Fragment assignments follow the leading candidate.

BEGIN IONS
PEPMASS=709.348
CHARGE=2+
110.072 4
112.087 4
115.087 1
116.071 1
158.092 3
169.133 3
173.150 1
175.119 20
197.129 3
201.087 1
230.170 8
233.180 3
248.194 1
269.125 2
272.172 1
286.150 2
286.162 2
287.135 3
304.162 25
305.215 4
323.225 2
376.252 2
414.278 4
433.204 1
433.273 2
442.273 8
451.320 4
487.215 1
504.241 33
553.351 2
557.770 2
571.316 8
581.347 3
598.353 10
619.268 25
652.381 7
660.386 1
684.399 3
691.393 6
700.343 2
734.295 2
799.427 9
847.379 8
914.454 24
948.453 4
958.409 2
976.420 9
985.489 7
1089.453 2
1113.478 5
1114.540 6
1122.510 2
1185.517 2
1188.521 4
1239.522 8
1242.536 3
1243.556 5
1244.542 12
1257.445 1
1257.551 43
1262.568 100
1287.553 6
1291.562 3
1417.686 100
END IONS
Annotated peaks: 175.119 = y1, 304.162 = y2, 433.204 = y3, 504.241 = y4, 619.268 = y5, 734.295 = y6, 847.379 = y7, 976.420 = y8, 442.273 = b1, 571.316 = b2, 684.399 = b3, 799.427 = b4, 914.454 = b5, 985.489 = b6, 1114.540 = b7, 557.770 = b7^2, 158.092 = y1-NH3, 286.150 = y2-H2O, 287.135 = y2-NH3, 487.215 = y4-NH3, 958.409 = y8-H2O, 414.278 = a1, 700.343 = parent-H2O^2, 1417.686 = parent, 110.072 = imm. H, 112.087 = imm. R-NH3, 305.215 = whole tag
Plausible peptides:
1) [TMTpro]-HELDDAEER	very strong
Explained intensity: 55%
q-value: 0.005
Neutral mass: 1416.681 Da
Order taken from the database: none

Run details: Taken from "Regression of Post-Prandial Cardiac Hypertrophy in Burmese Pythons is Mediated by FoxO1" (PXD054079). The origin of the sample is Python bivittatus. Experimental condition: material: heart ventricle tissue; mixed: pooled feeding timepoints (TMT multiplex). Peptides were generated by digestion with trypsin. Which instrument? Q Exactive HF-X. Fragment m/z values are singly charged equivalents where a charge could be assigned, and as recorded otherwise.